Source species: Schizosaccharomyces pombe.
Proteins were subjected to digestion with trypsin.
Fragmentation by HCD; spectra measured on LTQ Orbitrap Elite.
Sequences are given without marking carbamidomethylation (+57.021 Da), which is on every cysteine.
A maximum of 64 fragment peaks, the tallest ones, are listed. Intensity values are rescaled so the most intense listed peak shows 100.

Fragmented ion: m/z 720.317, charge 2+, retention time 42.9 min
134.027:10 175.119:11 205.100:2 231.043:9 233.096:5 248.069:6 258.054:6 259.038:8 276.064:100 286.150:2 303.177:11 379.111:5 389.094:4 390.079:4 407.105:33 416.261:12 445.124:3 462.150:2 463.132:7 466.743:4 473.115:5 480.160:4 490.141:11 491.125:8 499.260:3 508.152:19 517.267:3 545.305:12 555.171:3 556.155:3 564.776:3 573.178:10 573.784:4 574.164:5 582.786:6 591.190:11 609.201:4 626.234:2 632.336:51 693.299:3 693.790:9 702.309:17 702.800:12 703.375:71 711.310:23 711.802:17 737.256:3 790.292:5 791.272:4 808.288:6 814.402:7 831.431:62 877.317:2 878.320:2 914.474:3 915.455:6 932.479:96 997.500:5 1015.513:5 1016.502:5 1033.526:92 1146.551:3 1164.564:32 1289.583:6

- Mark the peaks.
  y1 +R at 175.12, y2 +Q at 303.18, y3 +L at 416.26, y4 +E at 545.31, y5 +S at 632.34, y6 +A at 703.38, y7 +Q at 831.43, y8 +T at 932.48, y8²⁺ at 466.74, y9 +T at 1033.53, y9²⁺ at 517.27, y10 +M at 1164.56, y10²⁺ at 582.79, b2 +CN(deam) at 276.06, b3 +M at 407.11, b4 +T at 508.15, b5 +T at 609.20, b6 +Q at 737.26, b7 +A at 808.29, y2-NH3 at 286.15, y7-NH3 at 814.40, y8-H2O at 914.47, y8-NH3 at 915.46, y9-H2O at 1015.51, y9-NH3 at 1016.50, y10-H2O at 1146.55, y10-H2O²⁺ at 573.78, b2-H2O at 258.05, b2-NH3 at 259.04, b3-H2O at 389.09, b3-NH3 at 390.08, b4-H2O at 490.14, b4-NH3 at 491.13, b5-H2O at 591.19, b7-H2O at 790.29, b7-NH3 at 791.27, b8-H2O at 877.32, a2 at 248.07, a3 at 379.11, a4 at 480.16, precursor-H2O²⁺ at 711.31, precursor-NH3²⁺ at 711.80, int MT-CO at 205.10, int MT at 233.10, b8-H2O isotope at 878.32

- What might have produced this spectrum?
  CN(deam)MTTQASELQR (99%)

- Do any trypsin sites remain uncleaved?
  Missed cleavages: none.